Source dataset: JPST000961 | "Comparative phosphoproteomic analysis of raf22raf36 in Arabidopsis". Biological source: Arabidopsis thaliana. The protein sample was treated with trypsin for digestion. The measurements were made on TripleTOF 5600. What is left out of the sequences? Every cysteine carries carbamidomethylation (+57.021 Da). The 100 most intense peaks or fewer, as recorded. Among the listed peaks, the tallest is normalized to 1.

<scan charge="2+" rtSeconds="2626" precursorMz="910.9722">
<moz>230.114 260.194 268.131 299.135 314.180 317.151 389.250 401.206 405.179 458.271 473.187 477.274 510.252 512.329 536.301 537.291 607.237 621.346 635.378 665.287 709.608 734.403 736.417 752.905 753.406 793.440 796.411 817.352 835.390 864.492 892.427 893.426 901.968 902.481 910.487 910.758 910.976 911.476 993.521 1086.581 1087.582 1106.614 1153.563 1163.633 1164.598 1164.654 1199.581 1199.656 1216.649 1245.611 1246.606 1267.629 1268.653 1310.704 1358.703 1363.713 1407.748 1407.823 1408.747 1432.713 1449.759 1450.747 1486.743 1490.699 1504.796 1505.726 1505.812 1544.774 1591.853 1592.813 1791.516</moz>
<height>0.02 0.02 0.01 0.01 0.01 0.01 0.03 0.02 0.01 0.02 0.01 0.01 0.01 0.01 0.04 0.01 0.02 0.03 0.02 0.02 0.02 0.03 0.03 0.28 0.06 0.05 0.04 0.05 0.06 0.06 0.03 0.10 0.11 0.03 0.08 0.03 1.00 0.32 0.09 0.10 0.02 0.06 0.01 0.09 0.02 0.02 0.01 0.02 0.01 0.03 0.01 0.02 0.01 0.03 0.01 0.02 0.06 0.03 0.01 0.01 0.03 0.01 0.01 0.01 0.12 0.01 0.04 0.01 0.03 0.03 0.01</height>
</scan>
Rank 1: QTSPPFGLEAGTVFELK, 99%
Chemical formula: C84H129N19O26
Monoisotopic mass: 1819.9356 Da
Bond coverage: 14 of 16
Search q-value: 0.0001
Measured neutral mass: 1819.930 Da
Residues the ladder does not order: Q1-T2, L16-K17
What each peak is:
* 230.114 = b2
* 260.194 = y2
* 299.135 = b3-H2O
* 317.151 = b3
* 536.301 = y4
* 635.378 = y5
* 736.417 = y6
* 752.905 = y14++
* 753.406 = y14++ M+1
* 793.440 = y7
* 796.411 = y15++
* 864.492 = y8
* 901.968 = parent-H2O++
* 910.976 = parent++
* 911.476 = parent++ M+1
* 993.521 = y9
* 1106.614 = y10
* 1163.633 = y11
* 1267.629 = b13-H2O
* 1310.704 = y12
* 1407.748 = y13
* 1408.747 = y13 M+1
* 1432.713 = b14
* 1504.796 = y14
* 1505.812 = y14 M+1
* 1591.853 = y15